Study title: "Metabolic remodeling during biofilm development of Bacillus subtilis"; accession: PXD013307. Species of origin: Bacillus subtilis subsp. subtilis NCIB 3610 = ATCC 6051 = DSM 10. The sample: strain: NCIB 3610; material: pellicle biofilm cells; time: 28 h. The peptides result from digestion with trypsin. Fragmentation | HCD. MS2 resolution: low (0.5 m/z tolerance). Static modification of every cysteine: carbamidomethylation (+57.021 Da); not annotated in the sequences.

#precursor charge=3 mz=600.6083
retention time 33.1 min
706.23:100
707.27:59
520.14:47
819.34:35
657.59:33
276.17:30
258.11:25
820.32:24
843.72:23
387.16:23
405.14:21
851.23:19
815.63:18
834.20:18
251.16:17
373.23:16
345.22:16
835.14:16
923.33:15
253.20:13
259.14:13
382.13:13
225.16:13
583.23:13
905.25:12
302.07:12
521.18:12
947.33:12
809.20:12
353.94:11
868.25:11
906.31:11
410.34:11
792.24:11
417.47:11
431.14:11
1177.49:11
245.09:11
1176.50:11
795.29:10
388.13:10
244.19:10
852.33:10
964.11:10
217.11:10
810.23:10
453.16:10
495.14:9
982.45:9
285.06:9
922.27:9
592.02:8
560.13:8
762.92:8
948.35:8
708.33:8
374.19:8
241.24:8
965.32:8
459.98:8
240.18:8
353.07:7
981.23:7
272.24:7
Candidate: NGSEVHDEIIWDEEK
Match confidence: 99%
PTMs: none
Formula: C77H114N20O30
Error: +1.2 ppm
Species: Bacillus subtilis
Measured neutral mass: 1798.803 Da
Ion assignments:
* 258.11 = y2-H2O+
* 276.17 = y2+
* 387.16 = y3-H2O+
* 405.14 = y3+
* 410.34 = y6++
* 520.14 = y4+
* 521.18 = y4+ M+1
* 657.59 = y10++
* 706.23 = y5+
* 707.27 = y5+ M+1
* 819.34 = y6+
* 820.32 = y6+ M+1
* 868.25 = b8+
* 981.23 = b9+
* 1176.50 = y9+